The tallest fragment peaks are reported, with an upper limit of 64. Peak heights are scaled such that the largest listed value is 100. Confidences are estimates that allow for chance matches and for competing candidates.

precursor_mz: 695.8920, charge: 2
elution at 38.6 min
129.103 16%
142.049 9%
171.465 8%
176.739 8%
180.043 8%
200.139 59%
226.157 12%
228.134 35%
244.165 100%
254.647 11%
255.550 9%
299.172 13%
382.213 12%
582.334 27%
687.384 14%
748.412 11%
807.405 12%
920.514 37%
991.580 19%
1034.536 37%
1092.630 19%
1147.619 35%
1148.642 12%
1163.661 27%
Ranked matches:
- NIATAHLAQNIPK (99%)
Modified residues: none
Precursor mass error: -2.4 ppm
Matched intensity: 84%
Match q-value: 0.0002
Source protein: Pectin lyase 1 (pel1, Q2TWM1)
Residues: 358-370
Stretches of unproven order: N1-I2, H6-N10, P12-K13
Interpreted peaks: 129.103 is y1-H2O, 200.139 is a2, 226.157 is y2-H2O, 228.134 is b2, 244.165 is y2, 299.172 is b3, 382.213 is b4-H2O, 582.334 is y11++, 687.384 is prec-NH3++, 920.514 is y8, 991.580 is y9, 1034.536 is b10, 1092.630 is y10, 1147.619 is b11, 1163.661 is y11

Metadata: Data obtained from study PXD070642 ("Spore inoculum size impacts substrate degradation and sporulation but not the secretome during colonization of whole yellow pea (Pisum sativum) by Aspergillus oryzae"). The study's record names Lathyrus oleraceus and Aspergillus oryzae RIB40. Recorded for this sample: material: aqueous extract of colonized pea; time: 7 days; medium: whole yellow pea (solid-state fermentation). Digestion was done with trypsin. Measured on Orbitrap Exploris 480.